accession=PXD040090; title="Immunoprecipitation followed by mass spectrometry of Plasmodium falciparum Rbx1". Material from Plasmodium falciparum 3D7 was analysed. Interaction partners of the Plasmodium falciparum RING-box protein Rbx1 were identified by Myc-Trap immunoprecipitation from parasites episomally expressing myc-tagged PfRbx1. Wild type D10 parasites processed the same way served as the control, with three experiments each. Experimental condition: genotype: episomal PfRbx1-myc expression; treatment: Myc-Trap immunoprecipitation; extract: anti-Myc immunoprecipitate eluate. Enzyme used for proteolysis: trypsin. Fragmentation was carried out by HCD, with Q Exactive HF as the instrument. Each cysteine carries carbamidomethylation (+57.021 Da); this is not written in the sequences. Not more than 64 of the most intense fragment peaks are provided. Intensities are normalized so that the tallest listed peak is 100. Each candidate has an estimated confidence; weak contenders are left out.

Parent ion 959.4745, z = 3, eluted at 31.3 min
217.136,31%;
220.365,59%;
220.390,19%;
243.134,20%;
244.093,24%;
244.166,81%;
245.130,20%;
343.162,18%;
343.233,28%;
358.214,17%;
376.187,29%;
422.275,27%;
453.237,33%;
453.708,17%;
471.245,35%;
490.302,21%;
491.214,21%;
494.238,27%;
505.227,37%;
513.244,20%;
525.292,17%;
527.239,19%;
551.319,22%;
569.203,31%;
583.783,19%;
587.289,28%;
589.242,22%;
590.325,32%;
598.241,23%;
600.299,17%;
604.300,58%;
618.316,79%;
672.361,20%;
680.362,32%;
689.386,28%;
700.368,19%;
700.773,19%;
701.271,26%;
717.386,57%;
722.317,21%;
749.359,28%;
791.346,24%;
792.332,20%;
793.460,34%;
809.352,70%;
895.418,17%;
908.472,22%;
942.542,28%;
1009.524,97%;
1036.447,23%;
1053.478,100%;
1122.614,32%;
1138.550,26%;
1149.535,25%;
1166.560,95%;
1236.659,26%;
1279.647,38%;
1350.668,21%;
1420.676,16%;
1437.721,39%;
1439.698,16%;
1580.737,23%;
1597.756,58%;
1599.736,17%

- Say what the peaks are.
  int PF-CO: 217.136
int EL: 243.134
b2: 244.093
int PF: 245.130
int PFL: 358.214
y3: 422.275
b8++: 453.708
b4: 494.238
b9++: 527.239
y4: 551.319
b10++: 583.783
y5: 680.362
b6: 722.317
b7-H2O: 791.346
b7-NH3: 792.332
b7: 809.352
y7: 908.472
y8: 1009.524
b9-NH3: 1036.447
b9: 1053.478
y9: 1122.614
b10-NH3: 1149.535
b10: 1166.560
y10: 1236.659
b11: 1279.647
y12: 1437.721
y13-NH3: 1580.737
y13: 1597.756

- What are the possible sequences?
  NELHNNSPFLICSNNITDIEEFKK (prob. 0.90)

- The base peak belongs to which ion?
  The ion b9 gives the peak at m/z 1053.478; it corresponds to the first 9 residues (NELHNNSPF), charge 1+.

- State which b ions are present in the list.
  b2, b4, b6, b7, b8, b9, b10 and b11.

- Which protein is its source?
  acetate--CoA ligase (PF3D7_0627800, C6KTB4), residues 884 to 907.

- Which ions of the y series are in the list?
  y3, y4, y5, y7, y8, y9, y10, y12 and y13.